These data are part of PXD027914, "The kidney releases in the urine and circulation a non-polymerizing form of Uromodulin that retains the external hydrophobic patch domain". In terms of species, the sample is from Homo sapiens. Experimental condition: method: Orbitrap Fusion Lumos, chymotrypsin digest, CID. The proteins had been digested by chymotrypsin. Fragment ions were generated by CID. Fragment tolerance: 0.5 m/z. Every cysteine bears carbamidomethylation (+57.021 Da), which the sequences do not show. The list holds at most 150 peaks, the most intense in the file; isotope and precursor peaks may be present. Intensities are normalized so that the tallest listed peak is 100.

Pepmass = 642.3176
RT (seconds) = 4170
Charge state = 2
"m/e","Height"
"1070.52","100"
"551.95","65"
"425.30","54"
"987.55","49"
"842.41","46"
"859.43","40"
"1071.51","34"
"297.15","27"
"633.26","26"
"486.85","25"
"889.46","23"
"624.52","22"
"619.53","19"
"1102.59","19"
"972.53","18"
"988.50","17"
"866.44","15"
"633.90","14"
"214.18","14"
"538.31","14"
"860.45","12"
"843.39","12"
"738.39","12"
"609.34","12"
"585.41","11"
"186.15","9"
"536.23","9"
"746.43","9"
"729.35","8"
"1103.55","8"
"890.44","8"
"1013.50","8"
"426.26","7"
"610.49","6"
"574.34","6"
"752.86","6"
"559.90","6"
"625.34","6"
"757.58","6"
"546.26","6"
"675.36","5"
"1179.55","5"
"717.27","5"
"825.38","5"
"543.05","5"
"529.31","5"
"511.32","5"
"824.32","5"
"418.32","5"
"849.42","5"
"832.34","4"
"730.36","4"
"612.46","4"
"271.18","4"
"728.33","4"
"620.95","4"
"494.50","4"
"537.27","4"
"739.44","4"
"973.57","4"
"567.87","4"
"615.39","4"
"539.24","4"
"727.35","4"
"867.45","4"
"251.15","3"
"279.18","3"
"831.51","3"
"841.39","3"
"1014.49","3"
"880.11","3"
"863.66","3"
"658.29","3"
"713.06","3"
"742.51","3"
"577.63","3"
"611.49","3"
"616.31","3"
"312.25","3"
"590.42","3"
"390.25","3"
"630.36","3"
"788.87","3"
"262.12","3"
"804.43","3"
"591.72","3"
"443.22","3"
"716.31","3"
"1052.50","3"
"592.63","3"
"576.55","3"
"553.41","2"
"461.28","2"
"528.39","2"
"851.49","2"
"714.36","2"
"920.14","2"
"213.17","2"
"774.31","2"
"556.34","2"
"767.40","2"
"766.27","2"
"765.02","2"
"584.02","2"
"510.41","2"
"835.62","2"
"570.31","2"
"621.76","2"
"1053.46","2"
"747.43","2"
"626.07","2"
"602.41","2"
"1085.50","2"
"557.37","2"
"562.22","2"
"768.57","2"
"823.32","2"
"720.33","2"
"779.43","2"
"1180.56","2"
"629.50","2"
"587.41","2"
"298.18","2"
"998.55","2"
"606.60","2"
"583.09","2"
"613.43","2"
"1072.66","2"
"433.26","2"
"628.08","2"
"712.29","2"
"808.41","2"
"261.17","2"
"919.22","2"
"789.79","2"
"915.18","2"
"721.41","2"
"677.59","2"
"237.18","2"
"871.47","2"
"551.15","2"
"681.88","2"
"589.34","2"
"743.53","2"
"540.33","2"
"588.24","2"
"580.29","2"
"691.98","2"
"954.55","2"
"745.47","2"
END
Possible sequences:
* NVGFQEALKDY (prob. 99%)
Molecular formula: C58H86N14O19; Precursor error: +1.0 ppm; Backbone bonds with an ion: 10 of 10; Protein match: Beta-1,4-galactosyltransferase 1 (B4GALT1, P15291); Position in protein: 229-239; Taxon: Homo sapiens; Neutral mass: 1282.621 Da; Residues the ladder does not order: none
Assignments: 186.15 a2 | 214.18 b2 | 271.18 b3 | 297.15 y2 | 390.25 a4 | 418.32 b4 | 425.30 y3 | 426.26 y3 13C | 529.31 b5-NH3 | 536.23 y9²⁺ | 538.31 y4 | 539.24 y4 13C | 546.26 b5 | 551.95 b10²⁺ | 585.41 y10²⁺ | 609.34 y5 | 633.26 prec-H2O²⁺ | 658.29 b6-NH3 | 675.36 b6 | 728.33 b7-H2O | 729.35 b7-NH3 | 730.36 b7-NH3 13C | 738.39 y6 | 739.44 y6 13C | 746.43 b7 | 747.43 b7 13C | 841.39 b8-H2O | 842.41 b8-NH3 | 843.39 b8-NH3 13C | 849.42 y7-NH3 | 859.43 b8 | 860.45 b8 13C | 866.44 y7 | 867.45 y7 13C | 987.55 b9 | 988.50 b9 13C | 1013.50 y8 | 1014.49 y8 13C | 1052.50 y9-H2O | 1070.52 y9 | 1071.51 y9 13C | 1085.50 b10-NH3 | 1102.59 b10 | 1103.55 b10 13C